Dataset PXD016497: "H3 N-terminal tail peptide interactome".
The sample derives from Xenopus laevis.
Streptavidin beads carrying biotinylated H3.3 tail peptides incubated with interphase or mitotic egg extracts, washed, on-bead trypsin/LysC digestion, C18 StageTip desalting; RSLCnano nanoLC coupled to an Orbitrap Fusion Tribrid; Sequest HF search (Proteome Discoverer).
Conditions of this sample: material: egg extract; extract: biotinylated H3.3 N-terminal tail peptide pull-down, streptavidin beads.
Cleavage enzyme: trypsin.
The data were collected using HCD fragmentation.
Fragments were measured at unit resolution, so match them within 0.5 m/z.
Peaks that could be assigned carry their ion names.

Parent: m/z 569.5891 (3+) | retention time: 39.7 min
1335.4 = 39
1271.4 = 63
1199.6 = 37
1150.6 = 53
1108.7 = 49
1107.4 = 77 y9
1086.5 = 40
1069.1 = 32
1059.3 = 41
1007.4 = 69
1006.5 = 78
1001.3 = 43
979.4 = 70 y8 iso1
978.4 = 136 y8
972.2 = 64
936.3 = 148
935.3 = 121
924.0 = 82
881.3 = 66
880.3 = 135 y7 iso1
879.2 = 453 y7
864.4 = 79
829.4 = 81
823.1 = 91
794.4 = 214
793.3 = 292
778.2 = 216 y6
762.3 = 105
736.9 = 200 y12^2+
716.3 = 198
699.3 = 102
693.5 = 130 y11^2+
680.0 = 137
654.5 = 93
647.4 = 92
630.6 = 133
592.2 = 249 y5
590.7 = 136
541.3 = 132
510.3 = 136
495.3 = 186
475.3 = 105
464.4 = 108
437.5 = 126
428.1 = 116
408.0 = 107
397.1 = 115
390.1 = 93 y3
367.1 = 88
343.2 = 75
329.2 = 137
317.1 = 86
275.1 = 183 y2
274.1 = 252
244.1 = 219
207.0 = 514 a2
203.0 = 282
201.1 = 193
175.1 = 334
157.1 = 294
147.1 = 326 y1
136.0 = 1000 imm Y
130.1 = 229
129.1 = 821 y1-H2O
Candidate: AYSDYEVTWSDDKK
P(correct): 0.99
Mods: none
Formula: C76H107N17O28
Matched intensity: 43%
Bonds covered: 10 of 13